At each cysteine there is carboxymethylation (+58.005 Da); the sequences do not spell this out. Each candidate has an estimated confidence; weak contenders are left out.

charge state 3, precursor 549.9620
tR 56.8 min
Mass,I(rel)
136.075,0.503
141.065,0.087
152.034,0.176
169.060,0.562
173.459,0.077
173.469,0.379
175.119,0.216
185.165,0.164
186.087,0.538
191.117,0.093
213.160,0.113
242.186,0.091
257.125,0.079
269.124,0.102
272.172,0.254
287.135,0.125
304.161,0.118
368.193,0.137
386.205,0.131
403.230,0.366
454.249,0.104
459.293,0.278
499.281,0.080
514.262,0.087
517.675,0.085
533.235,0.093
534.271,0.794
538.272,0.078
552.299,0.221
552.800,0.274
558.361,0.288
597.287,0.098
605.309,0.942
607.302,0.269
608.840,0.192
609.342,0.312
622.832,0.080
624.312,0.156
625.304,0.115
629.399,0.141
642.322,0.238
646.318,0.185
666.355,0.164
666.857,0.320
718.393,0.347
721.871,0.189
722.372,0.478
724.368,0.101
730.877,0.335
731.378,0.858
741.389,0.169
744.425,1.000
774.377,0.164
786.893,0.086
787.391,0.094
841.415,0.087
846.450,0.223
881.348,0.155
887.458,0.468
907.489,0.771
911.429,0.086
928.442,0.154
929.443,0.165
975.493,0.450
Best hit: GQTVQQVYN[+0.9840]AVGALAK
ID confidence: secure
Mods: deamidation on N9
Formula: C72H118N20O24
Theoretical neutral mass: 1646.8628 Da
Precursor error: +0.8 ppm
Precursor neutral mass: 1646.864 Da
Peak labels:
459.293 y5
558.361 y6 +V
629.399 y7 +A
744.425 y8 +N[+0.9840]
907.489 y9 +Y
454.249 y9^2
186.087 b2 +GQ
287.135 b3 +T
386.205 b4 +V
514.262 b5 +Q
642.322 b6 +Q
741.389 b7 +V
169.060 b2-NH3
269.124 b3-H2O
368.193 b4-H2O
624.312 b6-H2O
724.368 b7-NH3
136.075 immonium Y

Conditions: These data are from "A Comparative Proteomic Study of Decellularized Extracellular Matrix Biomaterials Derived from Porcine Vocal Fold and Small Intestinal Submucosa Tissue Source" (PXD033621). The sample is from Sus scrofa. Sample conditions: material: vocal fold; treatment: decellularized. The enzyme used for digestion was trypsin. Acquired on Orbitrap Fusion.